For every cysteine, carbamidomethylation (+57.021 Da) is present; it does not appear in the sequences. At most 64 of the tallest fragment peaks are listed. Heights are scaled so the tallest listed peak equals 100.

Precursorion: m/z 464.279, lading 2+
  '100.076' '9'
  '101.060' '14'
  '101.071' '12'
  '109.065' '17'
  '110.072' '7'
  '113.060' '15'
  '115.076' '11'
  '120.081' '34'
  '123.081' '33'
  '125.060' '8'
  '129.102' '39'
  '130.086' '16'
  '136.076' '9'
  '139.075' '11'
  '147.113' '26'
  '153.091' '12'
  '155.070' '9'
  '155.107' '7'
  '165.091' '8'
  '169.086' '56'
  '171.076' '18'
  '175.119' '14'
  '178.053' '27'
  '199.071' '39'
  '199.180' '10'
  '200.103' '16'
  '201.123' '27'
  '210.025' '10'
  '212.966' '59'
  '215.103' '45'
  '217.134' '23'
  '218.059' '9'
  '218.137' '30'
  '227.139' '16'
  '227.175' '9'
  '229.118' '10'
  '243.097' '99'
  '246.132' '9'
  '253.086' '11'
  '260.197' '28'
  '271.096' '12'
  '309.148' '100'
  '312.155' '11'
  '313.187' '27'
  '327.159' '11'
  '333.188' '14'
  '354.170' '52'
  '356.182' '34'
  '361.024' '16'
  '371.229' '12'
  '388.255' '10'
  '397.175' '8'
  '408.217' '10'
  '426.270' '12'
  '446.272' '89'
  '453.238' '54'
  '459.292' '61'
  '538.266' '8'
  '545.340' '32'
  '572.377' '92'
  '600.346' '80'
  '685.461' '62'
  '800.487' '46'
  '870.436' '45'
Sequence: [Delta:H(2)C(2)]-TDLLAQLK
Estimated confidence: 80%
Other contenders: another sequence or form (20%)
Observed mass: 926.543 Da
Assigned peaks:
a1	100.076
Imm-Q	101.071
y1-H2O	129.102
y1-NH3	130.086
y1	147.113
a2	215.103
b2	243.097
y2	260.197
internal LAQ	313.187
b3	356.182
y3-NH3	371.229
y3	388.255
internal LLAQ	426.270
y4	459.292
y5	572.377
y6	685.461
y7	800.487

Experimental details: The sample analysed here came from Nicotiana benthamiana. Conditions of this sample: material: leaf; extract: streptavidin-enriched biotinylated proteins; treatment: biotin labelling; method: Q Exactive HF, top7; pooled peak list. The protease used was trypsin. Peaks come from MaxQuant's processed lists, in which most multiply charged fragments are given as 1+.